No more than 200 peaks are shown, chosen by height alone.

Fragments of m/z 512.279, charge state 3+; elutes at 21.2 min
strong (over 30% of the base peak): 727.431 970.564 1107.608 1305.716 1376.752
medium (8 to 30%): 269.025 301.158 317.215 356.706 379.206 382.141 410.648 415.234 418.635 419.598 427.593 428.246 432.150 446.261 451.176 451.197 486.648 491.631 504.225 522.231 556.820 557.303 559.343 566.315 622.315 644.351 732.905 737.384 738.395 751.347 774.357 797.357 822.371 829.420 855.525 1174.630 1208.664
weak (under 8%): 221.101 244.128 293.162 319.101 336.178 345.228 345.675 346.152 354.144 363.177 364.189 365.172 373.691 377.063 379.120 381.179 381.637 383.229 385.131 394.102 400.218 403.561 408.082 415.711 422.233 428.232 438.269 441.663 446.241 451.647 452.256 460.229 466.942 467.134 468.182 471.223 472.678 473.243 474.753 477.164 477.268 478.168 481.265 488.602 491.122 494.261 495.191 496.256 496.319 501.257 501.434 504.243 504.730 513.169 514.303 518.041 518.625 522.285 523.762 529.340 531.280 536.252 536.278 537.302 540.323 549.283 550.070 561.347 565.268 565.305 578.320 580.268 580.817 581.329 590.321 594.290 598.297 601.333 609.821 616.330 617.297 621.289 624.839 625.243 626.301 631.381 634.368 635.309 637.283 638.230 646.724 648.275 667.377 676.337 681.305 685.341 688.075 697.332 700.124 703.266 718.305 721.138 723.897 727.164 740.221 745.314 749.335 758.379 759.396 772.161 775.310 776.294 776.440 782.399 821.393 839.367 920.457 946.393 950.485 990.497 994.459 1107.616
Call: ASAPTHDKPALEGLK (99%)
Modifications: none
Elemental formula: C67H111N19O22
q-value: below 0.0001
Fragment matches: y3 = 317.215, y4-H2O = 428.246, y4 = 446.261, y9-NH3^2 = 477.268, y14^3 = 488.602, b11-H2O^2 = 536.278, y5 = 559.343, b6 = 565.268, PALEGL internal = 581.329, b12^2 = 609.821, y12-H2O^2 = 644.351, PTHDKP internal = 676.337, y7 = 727.431, y8 = 855.525, y9 = 970.564, y10 = 1107.608, y11 = 1208.664, y12 = 1305.716, y13 = 1376.752

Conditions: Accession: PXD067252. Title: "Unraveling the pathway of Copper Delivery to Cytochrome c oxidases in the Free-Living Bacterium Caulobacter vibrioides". The biological source of the sample is Caulobacter vibrioides NA1000. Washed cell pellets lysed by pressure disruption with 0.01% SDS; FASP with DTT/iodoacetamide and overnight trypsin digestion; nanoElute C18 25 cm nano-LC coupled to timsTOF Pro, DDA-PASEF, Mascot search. Sample details: strain: NA1000; material: whole cells. Enzyme used for proteolysis: trypsin. MS instrument: timsTOF Pro.